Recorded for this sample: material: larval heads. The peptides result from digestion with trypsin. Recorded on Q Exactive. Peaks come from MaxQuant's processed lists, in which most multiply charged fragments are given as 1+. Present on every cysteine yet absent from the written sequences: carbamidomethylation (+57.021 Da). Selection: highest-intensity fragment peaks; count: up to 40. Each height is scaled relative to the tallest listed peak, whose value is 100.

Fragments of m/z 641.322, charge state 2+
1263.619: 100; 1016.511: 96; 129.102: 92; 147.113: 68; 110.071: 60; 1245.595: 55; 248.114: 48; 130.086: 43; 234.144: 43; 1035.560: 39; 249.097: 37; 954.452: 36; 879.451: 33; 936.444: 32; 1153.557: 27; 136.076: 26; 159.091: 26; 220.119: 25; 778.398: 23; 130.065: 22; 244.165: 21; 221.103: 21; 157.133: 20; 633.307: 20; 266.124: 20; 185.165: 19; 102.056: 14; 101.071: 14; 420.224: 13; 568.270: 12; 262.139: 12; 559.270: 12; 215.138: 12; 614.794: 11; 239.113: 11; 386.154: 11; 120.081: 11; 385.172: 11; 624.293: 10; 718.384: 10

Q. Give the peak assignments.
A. 1016.511 is y9 | 129.102 is y1-H2O | 147.113 is y1 | 110.071 is immonium H | 248.114 is b2-H2O | 130.086 is y1-NH3 | 234.144 is y2 | 249.097 is b2-NH3 | 879.451 is y8 | 1153.557 is y10 | 159.091 is immonium W | 778.398 is y7 | 221.103 is internal-HT-H2O | 266.124 is b2 | 101.071 is a1 | 420.224 is y3 | 568.270 is b10++ | 559.270 is b10-H2O++ | 239.113 is internal-HT | 386.154 is b3-NH3 | 385.172 is b3-H2O

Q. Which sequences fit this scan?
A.
1) QHHTTGLSWSK [99%]

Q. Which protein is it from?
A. Adenylyl cyclase-associated protein (cap1, Q6YBS2), residues 196 to 206.

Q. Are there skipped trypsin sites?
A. The peptide contains none.

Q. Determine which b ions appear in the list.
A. b2 and b10.